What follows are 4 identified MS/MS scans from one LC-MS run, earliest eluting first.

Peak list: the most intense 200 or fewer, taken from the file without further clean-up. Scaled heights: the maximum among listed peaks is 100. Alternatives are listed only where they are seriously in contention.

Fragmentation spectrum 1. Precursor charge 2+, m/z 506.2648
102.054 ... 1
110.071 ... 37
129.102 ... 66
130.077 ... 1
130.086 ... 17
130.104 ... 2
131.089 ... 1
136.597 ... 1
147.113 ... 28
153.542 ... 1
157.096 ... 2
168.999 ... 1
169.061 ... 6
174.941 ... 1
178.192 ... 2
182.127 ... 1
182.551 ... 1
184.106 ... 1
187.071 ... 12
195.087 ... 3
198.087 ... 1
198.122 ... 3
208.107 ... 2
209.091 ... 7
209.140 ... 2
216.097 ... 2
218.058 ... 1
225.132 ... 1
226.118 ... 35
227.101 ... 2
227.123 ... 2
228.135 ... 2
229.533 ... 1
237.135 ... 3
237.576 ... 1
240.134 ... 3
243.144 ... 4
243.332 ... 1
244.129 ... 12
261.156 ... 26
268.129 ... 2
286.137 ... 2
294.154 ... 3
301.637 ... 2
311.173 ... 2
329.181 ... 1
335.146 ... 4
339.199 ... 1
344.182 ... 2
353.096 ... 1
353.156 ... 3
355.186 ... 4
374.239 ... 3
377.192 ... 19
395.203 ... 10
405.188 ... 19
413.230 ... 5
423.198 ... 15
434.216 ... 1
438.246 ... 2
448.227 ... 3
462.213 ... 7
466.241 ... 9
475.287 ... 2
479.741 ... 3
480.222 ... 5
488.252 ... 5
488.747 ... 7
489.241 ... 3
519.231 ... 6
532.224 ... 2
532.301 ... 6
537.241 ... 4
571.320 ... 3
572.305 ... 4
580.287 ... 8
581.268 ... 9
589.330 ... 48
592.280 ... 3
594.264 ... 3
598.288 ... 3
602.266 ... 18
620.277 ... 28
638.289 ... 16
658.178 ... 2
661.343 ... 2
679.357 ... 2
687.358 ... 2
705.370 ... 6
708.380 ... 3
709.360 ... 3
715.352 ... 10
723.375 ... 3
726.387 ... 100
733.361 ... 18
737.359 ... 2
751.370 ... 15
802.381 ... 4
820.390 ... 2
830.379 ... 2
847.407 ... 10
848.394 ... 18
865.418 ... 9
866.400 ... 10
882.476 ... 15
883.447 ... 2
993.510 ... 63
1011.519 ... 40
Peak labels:
| m/z | ion |
|---|---|
| 102.05 | a1 |
| 110.07 | immonium H |
| 129.10 | y1-H2O |
| 130.09 | y1-NH3 |
| 130.10 | y1-H2O 13C |
| 131.09 | y1-NH3 13C |
| 147.11 | y1 |
| 157.10 | internal GV |
| 169.06 | b2-H2O |
| 187.07 | b2 |
| 195.09 | internal HG |
| 198.09 | internal GGT-H2O |
| 209.14 | internal VH-CO |
| 216.10 | internal GGT |
| 228.14 | internal LN |
| 237.14 | internal VH |
| 243.14 | y2-H2O |
| 244.13 | y2-NH3 |
| 261.16 | y2 |
| 268.13 | b3-H2O |
| 286.14 | b3 |
| 294.15 | internal GVH |
| 311.17 | internal TLN-H2O |
| 329.18 | internal TLN |
| 353.16 | internal HGGT |
| 355.19 | y7-NH3 2+ |
| 374.24 | y3 |
| 395.20 | a4 |
| 405.19 | b4-H2O |
| 413.23 | y8 2+ |
| 423.20 | b4 |
| 462.21 | b5-H2O |
| 475.29 | y4 |
| 480.22 | b5 |
| 519.23 | b6-H2O |
| 537.24 | b6 |
| 571.32 | y6-H2O |
| 572.31 | y6-NH3 |
| 589.33 | y6 |
| 620.28 | b7-H2O |
| 638.29 | b7 |
| 708.38 | y7-H2O |
| 709.36 | y7-NH3 |
| 723.38 | a8 |
| 726.39 | y7 |
| 733.36 | b8-H2O |
| 751.37 | b8 |
| 847.41 | b9-H2O |
| 848.39 | b9-NH3 |
| 865.42 | b9 |
| 882.48 | y9 |
| 1011.52 | prec |
Putative IDs:
* EGVHGGTLNK [99%]

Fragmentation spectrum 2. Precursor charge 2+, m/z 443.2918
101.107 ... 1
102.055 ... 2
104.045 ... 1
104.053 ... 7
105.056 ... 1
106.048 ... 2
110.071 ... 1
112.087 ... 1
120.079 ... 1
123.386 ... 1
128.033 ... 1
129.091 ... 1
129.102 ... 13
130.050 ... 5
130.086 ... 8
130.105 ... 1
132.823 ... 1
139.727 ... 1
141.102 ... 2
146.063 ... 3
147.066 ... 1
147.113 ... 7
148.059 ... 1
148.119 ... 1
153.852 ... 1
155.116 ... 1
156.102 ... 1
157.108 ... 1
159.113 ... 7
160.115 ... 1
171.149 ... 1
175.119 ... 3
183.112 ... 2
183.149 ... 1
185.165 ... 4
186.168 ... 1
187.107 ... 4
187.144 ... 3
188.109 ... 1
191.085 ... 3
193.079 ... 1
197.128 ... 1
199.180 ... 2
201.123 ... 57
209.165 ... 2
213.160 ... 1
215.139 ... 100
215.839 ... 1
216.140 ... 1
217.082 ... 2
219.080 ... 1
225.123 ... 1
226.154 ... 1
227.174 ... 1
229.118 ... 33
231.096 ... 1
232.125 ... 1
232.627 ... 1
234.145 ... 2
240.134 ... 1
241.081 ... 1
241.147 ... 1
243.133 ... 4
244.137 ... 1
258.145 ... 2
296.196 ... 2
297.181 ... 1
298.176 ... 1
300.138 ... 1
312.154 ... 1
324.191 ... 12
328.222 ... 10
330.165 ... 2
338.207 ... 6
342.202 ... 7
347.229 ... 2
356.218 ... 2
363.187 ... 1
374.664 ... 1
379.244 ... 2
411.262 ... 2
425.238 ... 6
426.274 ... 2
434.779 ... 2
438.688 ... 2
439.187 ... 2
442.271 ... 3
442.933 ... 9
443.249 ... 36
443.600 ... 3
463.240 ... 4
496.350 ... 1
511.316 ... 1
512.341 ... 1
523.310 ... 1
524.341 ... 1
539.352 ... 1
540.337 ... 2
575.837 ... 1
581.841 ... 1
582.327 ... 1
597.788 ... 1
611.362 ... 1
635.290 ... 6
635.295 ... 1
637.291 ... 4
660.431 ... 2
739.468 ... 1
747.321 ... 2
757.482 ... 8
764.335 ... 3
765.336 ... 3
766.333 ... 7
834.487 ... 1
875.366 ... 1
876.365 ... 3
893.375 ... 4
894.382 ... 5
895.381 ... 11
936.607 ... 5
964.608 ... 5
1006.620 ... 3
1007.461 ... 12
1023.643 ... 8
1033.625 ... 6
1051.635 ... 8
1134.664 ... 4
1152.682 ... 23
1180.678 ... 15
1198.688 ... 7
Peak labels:
| m/z | ion |
|---|---|
| 101.11 | a1 |
| 129.10 | y1-H2O |
| 130.09 | y1-NH3 |
| 130.11 | y1-H2O 13C |
| 147.11 | y1 |
| 226.15 | b2 |
| 234.15 | y2 |
| 347.23 | y3 |
| 379.24 | y7 2+ |
| 426.27 | b4 |
| 434.78 | prec-NH3 2+ |
| 539.35 | b5 |
| 660.43 | y6 |
| 739.47 | b7 |
| 757.48 | y7 |
Putative IDs:
* KPSIILSK [90%]

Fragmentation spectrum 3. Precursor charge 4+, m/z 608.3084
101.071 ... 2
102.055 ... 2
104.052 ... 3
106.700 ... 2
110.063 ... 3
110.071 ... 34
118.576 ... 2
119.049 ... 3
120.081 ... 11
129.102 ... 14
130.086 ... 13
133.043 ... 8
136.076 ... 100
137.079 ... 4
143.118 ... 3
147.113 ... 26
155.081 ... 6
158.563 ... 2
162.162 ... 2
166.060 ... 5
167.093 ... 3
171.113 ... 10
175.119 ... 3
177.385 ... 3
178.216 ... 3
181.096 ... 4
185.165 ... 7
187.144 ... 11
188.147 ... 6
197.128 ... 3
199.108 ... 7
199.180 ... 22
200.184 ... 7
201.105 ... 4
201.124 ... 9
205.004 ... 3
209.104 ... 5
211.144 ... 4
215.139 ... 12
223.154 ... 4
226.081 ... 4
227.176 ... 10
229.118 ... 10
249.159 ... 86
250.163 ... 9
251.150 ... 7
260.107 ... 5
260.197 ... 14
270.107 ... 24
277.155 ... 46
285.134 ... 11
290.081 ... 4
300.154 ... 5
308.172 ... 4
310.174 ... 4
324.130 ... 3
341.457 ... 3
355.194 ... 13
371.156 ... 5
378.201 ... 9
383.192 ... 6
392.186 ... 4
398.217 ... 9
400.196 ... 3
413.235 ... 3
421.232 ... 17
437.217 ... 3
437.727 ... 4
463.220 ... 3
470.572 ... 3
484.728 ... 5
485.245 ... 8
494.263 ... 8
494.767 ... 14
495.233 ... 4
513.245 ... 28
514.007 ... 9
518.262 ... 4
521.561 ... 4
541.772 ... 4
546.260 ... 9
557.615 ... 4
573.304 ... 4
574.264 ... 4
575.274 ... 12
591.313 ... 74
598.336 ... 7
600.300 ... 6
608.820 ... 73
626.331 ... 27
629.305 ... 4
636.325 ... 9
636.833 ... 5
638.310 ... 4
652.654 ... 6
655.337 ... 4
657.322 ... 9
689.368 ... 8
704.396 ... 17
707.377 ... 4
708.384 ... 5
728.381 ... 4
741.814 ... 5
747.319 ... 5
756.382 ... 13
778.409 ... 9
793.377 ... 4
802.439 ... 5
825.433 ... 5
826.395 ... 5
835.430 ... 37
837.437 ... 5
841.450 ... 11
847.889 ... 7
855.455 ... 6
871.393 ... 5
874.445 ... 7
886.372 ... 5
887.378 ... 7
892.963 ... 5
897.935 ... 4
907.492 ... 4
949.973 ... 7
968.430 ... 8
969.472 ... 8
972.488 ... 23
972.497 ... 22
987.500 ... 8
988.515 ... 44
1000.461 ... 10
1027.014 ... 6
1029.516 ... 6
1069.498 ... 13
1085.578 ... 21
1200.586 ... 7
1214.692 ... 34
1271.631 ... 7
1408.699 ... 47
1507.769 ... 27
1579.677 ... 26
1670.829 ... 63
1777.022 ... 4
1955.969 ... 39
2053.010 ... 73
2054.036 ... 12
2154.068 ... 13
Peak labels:
| m/z | ion |
|---|---|
| 110.07 | immonium H |
| 129.10 | y1-H2O |
| 130.09 | y1-NH3 |
| 133.04 | immonium C(cam) |
| 136.08 | immonium Y |
| 137.08 | immonium Y 13C |
| 147.11 | y1 |
| 155.08 | internal PG |
| 171.11 | internal TP-CO |
| 181.10 | internal TP-H2O |
| 187.14 | internal LT-CO |
| 197.13 | internal LT-H2O |
| 199.11 | internal TP |
| 201.12 | internal DI-CO |
| 209.10 | internal HA |
| 215.14 | internal LT |
| 223.15 | internal LH-CO |
| 229.12 | internal DI |
| 249.16 | a2 |
| 250.16 | a2 13C |
| 251.15 | internal LH |
| 260.11 | internal C(cam)V |
| 260.20 | y2 |
| 270.11 | internal PGD |
| 277.16 | b2 |
| 300.15 | internal ADL |
| 308.17 | internal VHA |
| 324.13 | internal HAD |
| 371.16 | internal TPGD |
| 378.20 | b3 |
| 383.19 | internal PGDI |
| 400.20 | internal YVH |
| 437.22 | internal HADL |
| 514.01 | y19 4+ |
| 557.62 | y15 3+ |
| 636.33 | y12 2+ |
| 652.65 | y18 3+ |
| 689.37 | y6-H2O |
| 707.38 | y6 |
| 756.38 | y21 3+ |
| 778.41 | y7 |
| 835.43 | y8 |
| 949.97 | y17 2+ |
| 969.47 | y18-H2O 2+ |
| 972.50 | y9 |
| 1027.01 | y19 2+ |
| 1085.58 | y10 |
| 1271.63 | y12 |
| 1408.70 | y13 |
| 1507.77 | y14 |
| 1670.83 | y15 |
| 1955.97 | y18 |
| 2053.01 | y19 |
| 2154.07 | y20 |
Putative IDs:
* YLTPGDIYVHADLHGATSC(cam)VIK [99%]

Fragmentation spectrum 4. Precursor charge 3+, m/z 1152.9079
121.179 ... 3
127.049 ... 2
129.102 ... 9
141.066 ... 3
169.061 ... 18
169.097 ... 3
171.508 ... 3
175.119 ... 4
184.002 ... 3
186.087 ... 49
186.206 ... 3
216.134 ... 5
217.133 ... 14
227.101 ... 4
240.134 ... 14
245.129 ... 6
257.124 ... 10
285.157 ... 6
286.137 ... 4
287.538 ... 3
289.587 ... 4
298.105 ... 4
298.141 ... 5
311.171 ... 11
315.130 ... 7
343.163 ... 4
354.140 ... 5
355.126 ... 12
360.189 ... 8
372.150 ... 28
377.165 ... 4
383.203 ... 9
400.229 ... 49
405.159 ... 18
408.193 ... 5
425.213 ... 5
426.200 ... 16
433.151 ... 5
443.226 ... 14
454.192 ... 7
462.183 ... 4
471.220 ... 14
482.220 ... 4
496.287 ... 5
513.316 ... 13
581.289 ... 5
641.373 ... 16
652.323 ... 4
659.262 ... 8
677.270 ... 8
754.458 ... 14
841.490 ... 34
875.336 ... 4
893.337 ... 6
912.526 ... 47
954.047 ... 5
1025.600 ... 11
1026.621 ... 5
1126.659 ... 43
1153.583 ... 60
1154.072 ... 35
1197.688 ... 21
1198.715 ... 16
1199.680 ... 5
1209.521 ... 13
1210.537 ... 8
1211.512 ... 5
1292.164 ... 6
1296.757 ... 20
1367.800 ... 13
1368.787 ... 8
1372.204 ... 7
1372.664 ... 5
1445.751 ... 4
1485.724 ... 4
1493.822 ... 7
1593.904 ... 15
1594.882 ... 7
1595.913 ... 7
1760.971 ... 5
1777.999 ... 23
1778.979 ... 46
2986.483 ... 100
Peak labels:
| m/z | ion |
|---|---|
| 169.06 | b2-NH3 |
| 169.10 | internal PA |
| 175.12 | y1 |
| 186.09 | b2 |
| 216.13 | internal SK |
| 217.13 | internal PF-CO |
| 227.10 | internal PE |
| 245.13 | internal PF |
| 257.12 | b3 |
| 286.14 | internal ADV |
| 298.14 | internal PEA |
| 315.13 | internal QAD |
| 354.14 | b4-H2O |
| 355.13 | b4-NH3 |
| 372.15 | b4 |
| 383.20 | y4-NH3 |
| 400.23 | y4 |
| 405.16 | internal PFC(cam) |
| 433.15 | internal C(cam)GSQ |
| 443.23 | a5 |
| 454.19 | b5-NH3 |
| 462.18 | internal PFC(cam)G |
| 471.22 | b5 |
| 482.22 | internal PSPEA |
| 496.29 | y5-NH3 |
| 513.32 | y5 |
| 581.29 | internal PSPEAV |
| 641.37 | y6 |
| 677.27 | internal PFC(cam)GSQ |
| 754.46 | y7 |
| 841.49 | y8 |
| 912.53 | y9 |
| 1025.60 | y10 |
| 1126.66 | y11 |
| 1197.69 | y12 |
| 1296.76 | y13 |
| 1367.80 | y14 |
| 1593.90 | y16 |
| 1760.97 | y18-NH3 |
| 1778.00 | y18 |
| 2986.48 | y29 |
Putative IDs:
* GQADVPFC(cam)GSQSETSKPSPEAVATLASLQLPAGR [99%]

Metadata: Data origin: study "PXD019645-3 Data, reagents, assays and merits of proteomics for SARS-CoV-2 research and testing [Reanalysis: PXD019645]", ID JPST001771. Experimental condition: material: cells. Enzymatic digestion was performed using trypsin. The instrument was Orbitrap Fusion Lumos.